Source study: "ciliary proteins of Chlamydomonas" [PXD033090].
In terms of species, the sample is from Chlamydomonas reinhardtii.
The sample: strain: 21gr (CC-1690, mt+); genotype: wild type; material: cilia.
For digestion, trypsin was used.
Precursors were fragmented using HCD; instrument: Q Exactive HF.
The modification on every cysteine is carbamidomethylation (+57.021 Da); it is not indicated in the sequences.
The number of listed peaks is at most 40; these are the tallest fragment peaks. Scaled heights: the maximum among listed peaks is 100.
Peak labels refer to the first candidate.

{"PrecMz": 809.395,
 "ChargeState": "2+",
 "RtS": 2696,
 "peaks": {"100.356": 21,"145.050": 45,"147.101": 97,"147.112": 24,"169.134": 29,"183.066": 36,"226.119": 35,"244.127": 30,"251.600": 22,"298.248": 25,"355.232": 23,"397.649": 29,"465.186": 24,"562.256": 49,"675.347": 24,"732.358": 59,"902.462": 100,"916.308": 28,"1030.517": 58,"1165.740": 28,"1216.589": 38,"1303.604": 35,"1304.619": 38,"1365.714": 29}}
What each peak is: 226.12 = b3-H2O; 244.13 = b3; 562.26 = y6; 675.35 = y7; 732.36 = y8; 902.46 = y10; 1030.52 = y12; 1216.59 = y14; 1303.60 = y15
Candidates, best first:
- VSGASADGAGLGLGGSEGR (prob. 90%)
Molecular formula: C64H108N22O27 | From protein: Uncharacterized protein (CHLRE_13g563006v5, A0A2K3CZ20) | Protein's organism: Chlamydomonas reinhardtii | Precursor neutral mass: 1616.775 Da | Residues the ladder does not order: V1-G3, A6-D7, G8-A9, G10-L11, G14-R19